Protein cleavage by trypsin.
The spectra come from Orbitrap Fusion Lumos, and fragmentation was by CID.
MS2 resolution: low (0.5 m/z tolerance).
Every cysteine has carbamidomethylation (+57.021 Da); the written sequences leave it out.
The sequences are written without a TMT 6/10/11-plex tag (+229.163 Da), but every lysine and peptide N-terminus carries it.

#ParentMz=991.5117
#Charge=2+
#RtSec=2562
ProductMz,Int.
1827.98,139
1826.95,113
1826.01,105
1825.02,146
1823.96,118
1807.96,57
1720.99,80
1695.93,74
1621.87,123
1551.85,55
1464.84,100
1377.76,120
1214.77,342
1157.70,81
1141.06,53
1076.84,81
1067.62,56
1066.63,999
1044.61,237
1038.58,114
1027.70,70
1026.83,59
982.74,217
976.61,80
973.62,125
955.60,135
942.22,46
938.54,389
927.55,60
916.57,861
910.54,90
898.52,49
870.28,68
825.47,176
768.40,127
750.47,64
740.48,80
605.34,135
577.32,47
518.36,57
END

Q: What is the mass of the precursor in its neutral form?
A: Applying (m/z − 1.00728) × 2 yields 1981.009 Da.

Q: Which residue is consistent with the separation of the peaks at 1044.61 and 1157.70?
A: A difference of 113.09 is observed; it matches leucine or isoleucine (L/I), residue mass 113.08.

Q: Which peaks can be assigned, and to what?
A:
* 916.57 = y9
* 1044.61 = y10
* 1157.70 = y11
* 1214.77 = y12
* 1377.76 = y13
* 1464.84 = y14
* 1551.85 = y15
* 1695.93 = y17
* 518.36 = b4
* 605.34 = b5
* 768.40 = b6
* 825.47 = b7
* 938.54 = b8
* 1066.63 = b9
* 1621.87 = b15
* 1720.99 = b16
* 1807.96 = b17
* 898.52 = y9-H2O
* 1027.70 = y10-NH3
* 750.47 = b6-H2O
* 577.32 = a5
* 740.48 = a6
* 910.54 = a8
* 1038.58 = a9
* 982.74 = precursor-H2O^2+
* 1067.62 = b9 isotope

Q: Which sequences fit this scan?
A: GGSSSYGLQPSNSAVVSR, secure, 99%

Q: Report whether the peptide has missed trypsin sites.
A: No missed cleavages.

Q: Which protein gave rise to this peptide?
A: Putative uncharacterized SMG1-like protein (Q6P435), residues 47 to 64; it is shared, with other genes numbering 1.